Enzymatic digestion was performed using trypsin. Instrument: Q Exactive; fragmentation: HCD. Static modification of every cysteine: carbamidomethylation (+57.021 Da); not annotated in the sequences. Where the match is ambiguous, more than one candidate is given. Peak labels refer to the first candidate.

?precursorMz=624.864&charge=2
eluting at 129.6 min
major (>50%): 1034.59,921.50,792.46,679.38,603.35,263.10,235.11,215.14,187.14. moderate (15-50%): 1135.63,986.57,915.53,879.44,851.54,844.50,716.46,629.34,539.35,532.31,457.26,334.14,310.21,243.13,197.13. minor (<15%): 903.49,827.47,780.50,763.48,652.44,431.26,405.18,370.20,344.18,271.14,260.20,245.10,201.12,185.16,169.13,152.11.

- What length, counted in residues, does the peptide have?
  11 residues long.

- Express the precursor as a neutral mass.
  With 1.00728 as the proton mass, (m/z − 1.00728) × 2 = 1247.713 Da.

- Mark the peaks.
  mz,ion
187.14,a2
197.13,b2-H2O
215.14,b2
243.13,internal-LE
260.20,y2
310.21,b3-H2O
344.18,internal-TLE
431.26,y4
532.31,y5
679.38,y6
792.46,y7
903.49,y8-H2O
921.50,y8
1034.59,y9
1135.63,y10

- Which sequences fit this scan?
  1) LTLEIFTNGIK | 99%
Further peaks fit a co-eluting peptide: DFAAQLPM[Oxidation]VLK [z=2] - b2 263.10, b3 334.14, b4 405.18, y5 603.35, y7 844.50, y8 915.53, y9 986.57